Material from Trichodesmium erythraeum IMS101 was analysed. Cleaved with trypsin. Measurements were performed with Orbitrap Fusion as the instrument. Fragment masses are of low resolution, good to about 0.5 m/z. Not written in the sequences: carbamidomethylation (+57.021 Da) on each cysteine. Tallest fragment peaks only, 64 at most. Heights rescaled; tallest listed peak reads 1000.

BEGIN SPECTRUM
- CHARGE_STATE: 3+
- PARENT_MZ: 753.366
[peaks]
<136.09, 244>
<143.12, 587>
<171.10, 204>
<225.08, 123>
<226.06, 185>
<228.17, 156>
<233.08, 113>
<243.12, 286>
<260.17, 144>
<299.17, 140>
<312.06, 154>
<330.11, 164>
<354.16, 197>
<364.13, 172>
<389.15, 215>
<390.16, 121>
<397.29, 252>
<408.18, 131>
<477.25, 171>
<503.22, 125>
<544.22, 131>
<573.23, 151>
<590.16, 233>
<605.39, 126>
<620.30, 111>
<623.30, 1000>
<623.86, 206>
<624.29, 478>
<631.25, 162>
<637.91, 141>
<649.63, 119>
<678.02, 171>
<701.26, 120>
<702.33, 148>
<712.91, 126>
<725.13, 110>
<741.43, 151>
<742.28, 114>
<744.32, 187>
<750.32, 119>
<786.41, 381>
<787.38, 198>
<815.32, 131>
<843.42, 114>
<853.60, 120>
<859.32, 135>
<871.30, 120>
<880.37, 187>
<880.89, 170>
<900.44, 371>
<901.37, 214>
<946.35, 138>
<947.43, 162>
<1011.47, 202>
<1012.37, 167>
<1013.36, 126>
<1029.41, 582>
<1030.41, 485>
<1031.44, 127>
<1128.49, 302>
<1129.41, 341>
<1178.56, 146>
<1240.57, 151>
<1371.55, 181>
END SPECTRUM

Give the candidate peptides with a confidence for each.
GIQNSPYQNQVENYPEHLK, probability 99%

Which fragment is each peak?
Imm-Y (136.09); a2 (143.12); b2 (171.10); y2-NH3 (243.12); y2 (260.17); b3 (299.17); y3 (397.29); y5 (623.30); y12++ (750.32); y6 (786.41); y6 iso1 (787.38); y14++ (880.37); y7 (900.44); y7 iso1 (901.37); y8-H2O (1011.47); y8 (1029.41); y8 iso1 (1030.41); y9 (1128.49)

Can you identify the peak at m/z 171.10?
Identity of m/z 171.10: b2 - the first 2 residues (GI), charge 1+.

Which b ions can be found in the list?
b2 and b3.

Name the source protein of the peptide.
Uncharacterized protein (Tery_0837, Q117S4), residues 58 to 76.